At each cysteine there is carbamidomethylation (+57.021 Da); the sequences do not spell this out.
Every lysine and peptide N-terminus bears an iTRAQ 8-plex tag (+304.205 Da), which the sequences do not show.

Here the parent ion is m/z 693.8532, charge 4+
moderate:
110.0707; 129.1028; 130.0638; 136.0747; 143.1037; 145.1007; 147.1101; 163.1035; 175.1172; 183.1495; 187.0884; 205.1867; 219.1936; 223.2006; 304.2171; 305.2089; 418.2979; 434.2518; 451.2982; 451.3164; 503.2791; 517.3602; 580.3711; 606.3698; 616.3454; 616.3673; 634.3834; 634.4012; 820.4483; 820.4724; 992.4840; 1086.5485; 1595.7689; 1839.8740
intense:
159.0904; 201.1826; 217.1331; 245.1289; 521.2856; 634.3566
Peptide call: ESIWLPFMETELHCDEK (confidence 0.99)
Modifications: only the fixed ones
Chemical formula: C110[13C]14H190N28[15N]2O37S2
Calculated monoisotopic mass: 2771.3760 Da
Mass error: +2.8 ppm
Intensity explained: 39%
Bonds covered: 8 of 16
Protein's organism: Felis catus
Neutral mass: 2771.384 Da
Order taken from the database: P6-L12, H13-D15
Interpreted peaks:
110.07  imm(H)
159.09  imm(W)
434.25  b1
451.32  y1
503.28  b2-H2O
521.29  b2
580.37  y2
606.37  a3
616.37  b3-H2O
634.38  b3
820.45  b4
992.48  y5
1839.87  y12

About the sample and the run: In terms of species, the sample is from Felis catus. Sample conditions: time: 7 days post-infection. The digest was prepared with trypsin. Measurements were performed with TripleTOF 5600 as the instrument.